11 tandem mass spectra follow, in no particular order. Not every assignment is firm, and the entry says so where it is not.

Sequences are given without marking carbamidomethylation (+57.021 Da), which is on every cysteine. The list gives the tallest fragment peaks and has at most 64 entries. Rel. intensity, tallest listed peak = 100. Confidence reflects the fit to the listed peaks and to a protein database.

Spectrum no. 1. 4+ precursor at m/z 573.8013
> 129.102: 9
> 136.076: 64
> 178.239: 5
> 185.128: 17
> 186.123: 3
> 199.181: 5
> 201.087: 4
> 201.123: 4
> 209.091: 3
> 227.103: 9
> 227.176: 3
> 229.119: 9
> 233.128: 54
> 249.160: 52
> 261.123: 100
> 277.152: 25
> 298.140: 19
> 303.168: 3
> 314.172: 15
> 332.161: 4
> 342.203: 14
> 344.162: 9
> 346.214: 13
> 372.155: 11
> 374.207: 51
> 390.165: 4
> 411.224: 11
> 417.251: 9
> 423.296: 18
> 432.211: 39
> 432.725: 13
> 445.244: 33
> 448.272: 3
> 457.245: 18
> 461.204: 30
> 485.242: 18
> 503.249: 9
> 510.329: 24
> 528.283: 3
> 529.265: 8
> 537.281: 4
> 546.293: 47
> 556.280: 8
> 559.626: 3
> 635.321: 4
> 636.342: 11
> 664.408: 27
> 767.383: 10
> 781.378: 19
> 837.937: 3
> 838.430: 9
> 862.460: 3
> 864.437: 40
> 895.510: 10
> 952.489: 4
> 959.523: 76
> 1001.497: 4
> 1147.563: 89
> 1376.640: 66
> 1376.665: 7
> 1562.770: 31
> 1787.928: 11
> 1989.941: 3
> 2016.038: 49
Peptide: YLLDLLGKPYDHPMVQAYR (confidence 99%)
Molecular formula: C107H162N26O28S
Calculated monoisotopic mass: 2291.1773 Da
Precursor mass error: -0.5 ppm
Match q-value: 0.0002
Species: Trichoplusia ni
Order not fixed by the main ion series: Y1-L2, L3-D4, G7-K8, P9-D11, Q16-R19
Peak labels:
136.076: imm. Y
249.160: a2
277.152: b2
342.203: internal-LLD
432.725: y7^2
537.281: y4
636.342: y5
767.383: y6
781.378: y13^2
837.937: y14^2
864.437: y7
1001.497: y8
1376.640: y11
1787.928: y15
2016.038: y17

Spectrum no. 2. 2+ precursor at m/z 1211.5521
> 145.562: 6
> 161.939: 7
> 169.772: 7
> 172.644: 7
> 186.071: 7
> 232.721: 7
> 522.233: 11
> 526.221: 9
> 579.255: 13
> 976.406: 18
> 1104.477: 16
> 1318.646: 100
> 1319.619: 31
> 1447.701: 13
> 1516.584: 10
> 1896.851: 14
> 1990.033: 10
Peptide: GAPDGQPDTHQPTIAEIGDSMER (confidence 60%)
Peak labels:
522.233: y4
526.221: b6
976.406: b10
1104.477: b11
1318.646: y12
1896.851: y17

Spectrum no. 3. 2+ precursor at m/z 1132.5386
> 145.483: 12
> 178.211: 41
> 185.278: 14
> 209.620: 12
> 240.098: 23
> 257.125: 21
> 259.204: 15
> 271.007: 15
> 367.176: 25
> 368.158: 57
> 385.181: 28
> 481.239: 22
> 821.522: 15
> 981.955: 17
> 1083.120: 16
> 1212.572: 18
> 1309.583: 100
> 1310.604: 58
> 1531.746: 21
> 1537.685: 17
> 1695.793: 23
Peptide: QQQIASADLPNEDMSTSTISK (confidence 90%)
Molecular formula: C92H154N26O38S
Calculated monoisotopic mass: 2263.0638 Da
Precursor mass error: -0.5 ppm
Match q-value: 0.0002
Species: Trichoplusia ni
Order not fixed by the main ion series: I4-A5, S6-A7, D8-L9, P10-K21
Peak labels:
240.098: b2-NH3
257.125: b2
367.176: b3-H2O
368.158: b3-NH3
385.181: b3
481.239: b4-NH3
1309.583: y12
1537.685: y14
1695.793: y16

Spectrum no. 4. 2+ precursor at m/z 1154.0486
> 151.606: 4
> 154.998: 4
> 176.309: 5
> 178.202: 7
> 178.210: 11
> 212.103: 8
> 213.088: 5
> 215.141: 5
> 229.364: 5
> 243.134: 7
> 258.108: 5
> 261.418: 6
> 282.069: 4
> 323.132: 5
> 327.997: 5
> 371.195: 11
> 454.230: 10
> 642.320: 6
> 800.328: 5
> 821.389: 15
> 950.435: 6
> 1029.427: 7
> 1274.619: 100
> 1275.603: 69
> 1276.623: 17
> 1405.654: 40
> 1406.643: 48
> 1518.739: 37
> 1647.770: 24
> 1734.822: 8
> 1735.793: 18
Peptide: IEQTTSEIMPNIESEETEVK (confidence 90%)
Molecular formula: C96H159N23O40S
Calculated monoisotopic mass: 2306.0835 Da
Precursor mass error: -0.4 ppm
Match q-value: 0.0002
Species: Trichoplusia ni
Order not fixed by the main ion series: I1-E2, P10-I12, S14-K20
Peak labels:
212.103: internal-PN
215.141: a2
243.134: b2
258.108: internal-EQ
371.195: b3
454.230: b4-H2O
642.320: b6-H2O
821.389: y7
950.435: y8
1274.619: y11
1405.654: y12
1518.739: y13
1647.770: y14
1734.822: y15

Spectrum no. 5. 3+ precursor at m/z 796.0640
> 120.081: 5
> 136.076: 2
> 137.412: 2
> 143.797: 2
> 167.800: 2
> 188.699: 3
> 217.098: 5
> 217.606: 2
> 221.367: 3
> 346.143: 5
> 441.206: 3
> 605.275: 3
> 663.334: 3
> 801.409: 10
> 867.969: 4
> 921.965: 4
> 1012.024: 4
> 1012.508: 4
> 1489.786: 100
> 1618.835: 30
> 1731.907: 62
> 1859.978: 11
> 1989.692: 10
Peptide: FSEYQLEPATSHIAAESRPPR (confidence 90%)
Molecular formula: C105H160N30O34
Calculated monoisotopic mass: 2385.1713 Da
Precursor mass error: -0.5 ppm
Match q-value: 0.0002
Species: Trichoplusia ni
Order not fixed by the main ion series: F1-E3, P8-R21
Peak labels:
120.081: imm. F
136.076: imm. Y
217.098: b2-H2O
346.143: b3-H2O
801.409: y15-NH3^2
1012.024: y18^2
1489.786: y14
1618.835: y15
1731.907: y16
1859.978: y17

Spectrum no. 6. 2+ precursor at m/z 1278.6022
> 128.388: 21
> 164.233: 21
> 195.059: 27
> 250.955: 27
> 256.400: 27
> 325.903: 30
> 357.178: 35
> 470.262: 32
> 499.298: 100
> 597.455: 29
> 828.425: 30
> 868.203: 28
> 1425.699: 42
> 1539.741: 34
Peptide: SLSSLVDNSNNFGETYNNTPNLR (confidence 60%)
Peak labels:
357.178: b4-H2O
470.262: b5-H2O
499.298: y4
828.425: y7
1425.699: y12
1539.741: y13

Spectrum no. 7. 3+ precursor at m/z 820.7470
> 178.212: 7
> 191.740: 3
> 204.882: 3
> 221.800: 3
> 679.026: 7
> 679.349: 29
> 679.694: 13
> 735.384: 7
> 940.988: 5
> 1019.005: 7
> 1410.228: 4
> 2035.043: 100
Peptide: EAGPAPGPEQGPEPARPPASPTPPR (confidence 60%)
Peak labels:
735.384: y14^2
940.988: y18^2
2035.043: y20

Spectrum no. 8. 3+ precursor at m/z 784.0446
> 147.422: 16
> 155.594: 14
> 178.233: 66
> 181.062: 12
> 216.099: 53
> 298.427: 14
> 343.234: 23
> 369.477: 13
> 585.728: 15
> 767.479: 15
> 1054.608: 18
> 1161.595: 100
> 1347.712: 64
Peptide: SQENNESTISVSNCVTEKPVK (confidence 60%)
Peak labels:
216.099: b2
343.234: y3
1161.595: y10
1347.712: y12

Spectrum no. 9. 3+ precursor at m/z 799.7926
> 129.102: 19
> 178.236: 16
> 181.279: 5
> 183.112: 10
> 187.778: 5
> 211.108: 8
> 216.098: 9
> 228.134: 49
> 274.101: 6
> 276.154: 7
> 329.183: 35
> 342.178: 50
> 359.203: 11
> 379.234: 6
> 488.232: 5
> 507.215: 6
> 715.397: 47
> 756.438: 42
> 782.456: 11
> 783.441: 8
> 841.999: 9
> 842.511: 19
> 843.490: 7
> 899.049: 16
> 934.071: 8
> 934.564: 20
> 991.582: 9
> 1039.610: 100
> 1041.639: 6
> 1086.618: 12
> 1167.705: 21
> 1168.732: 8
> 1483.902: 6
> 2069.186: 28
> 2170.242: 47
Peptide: LNTSDALSITTLKPVKPVKDEK (confidence 90%)
Molecular formula: C106H185N27O35
Calculated monoisotopic mass: 2396.3526 Da
Precursor mass error: +1.4 ppm
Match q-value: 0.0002
Species: Trichoplusia ni
Order not fixed by the main ion series: L1-N2, A6-L12, P14-V15, P17-D20, E21-K22
Peak labels:
129.102: y1-H2O
211.108: b2-NH3
216.098: internal-NT
228.134: b2
274.101: internal-SDA
276.154: y2
329.183: b3
715.397: y6
841.999: b16^2
843.490: y7
934.071: y17^2
991.582: y18^2
1039.610: y9
1167.705: y10
2069.186: y19
2170.242: y20

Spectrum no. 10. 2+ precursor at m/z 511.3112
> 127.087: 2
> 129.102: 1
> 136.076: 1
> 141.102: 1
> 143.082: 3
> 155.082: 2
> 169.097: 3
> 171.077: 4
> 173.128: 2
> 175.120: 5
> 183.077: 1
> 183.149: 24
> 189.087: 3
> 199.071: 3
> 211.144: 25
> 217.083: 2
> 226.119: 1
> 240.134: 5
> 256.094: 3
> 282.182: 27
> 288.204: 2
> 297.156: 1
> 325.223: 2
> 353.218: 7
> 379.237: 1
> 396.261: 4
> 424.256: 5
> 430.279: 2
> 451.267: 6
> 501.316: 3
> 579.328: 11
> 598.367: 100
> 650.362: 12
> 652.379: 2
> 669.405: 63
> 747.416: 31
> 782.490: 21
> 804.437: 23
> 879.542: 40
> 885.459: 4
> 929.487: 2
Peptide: AAPLAPALAAR (confidence 99%)
Molecular formula: C46H80N14O12
Calculated monoisotopic mass: 1020.6080 Da
Precursor mass error: -0.2 ppm
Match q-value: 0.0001
Species: Trichoplusia ni
Order not fixed by the main ion series: L8-A10
Peak labels:
141.102: internal-AP-CO
143.082: b2
169.097: internal-AP
175.120: y1
183.149: internal-PL-CO
211.144: internal-PL
240.134: b3
282.182: internal-APL
325.223: a4
353.218: b4
379.237: internal-PLAP
396.261: a5
424.256: b5
430.279: y4
501.316: y5
598.367: y6
652.379: y7-NH3
669.405: y7
782.490: y8
879.542: y9

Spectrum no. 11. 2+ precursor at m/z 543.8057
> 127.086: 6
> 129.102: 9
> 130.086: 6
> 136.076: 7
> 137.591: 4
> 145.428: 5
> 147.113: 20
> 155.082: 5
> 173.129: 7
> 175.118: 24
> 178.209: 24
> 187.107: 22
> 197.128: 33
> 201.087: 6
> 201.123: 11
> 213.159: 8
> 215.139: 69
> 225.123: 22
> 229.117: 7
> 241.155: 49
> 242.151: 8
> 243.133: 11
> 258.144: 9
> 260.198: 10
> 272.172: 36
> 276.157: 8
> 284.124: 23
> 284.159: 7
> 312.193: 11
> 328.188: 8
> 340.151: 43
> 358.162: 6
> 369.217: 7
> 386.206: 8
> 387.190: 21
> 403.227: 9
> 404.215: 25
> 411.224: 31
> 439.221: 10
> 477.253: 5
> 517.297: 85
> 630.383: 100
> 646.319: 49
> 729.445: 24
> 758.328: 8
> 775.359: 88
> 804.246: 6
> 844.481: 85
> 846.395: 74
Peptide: ELDVILQEK (confidence 99%)
Molecular formula: C48H83N11O17
Calculated monoisotopic mass: 1085.5968 Da
Precursor mass error: +0.0 ppm
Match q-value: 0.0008
Species: Trichoplusia ni
Order not fixed by the main ion series: E1-L2
Peak labels:
129.102: y1-H2O
130.086: y1-NH3
147.113: y1
201.123: internal-LD-CO
213.159: internal-VI
215.139: a2
225.123: b2-H2O
229.117: internal-LD
242.151: internal-LQ
243.133: b2
258.144: y2-H2O
276.157: y2
328.188: internal-LDV
340.151: b3-H2O
358.162: b3
386.206: y3-H2O
387.190: y3-NH3
404.215: y3
439.221: b4-H2O
517.297: y4
630.383: y5
729.445: y6
844.481: y7

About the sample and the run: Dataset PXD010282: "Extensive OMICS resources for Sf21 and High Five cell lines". The study covers Spodoptera frugiperda and Trichoplusia ni. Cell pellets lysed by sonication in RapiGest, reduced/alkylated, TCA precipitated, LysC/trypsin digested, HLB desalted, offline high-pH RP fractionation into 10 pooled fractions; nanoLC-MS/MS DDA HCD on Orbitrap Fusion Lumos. The protease here was trypsin. Processing: isotope clusters collapsed and converted to charge 1; other peaks left as measured.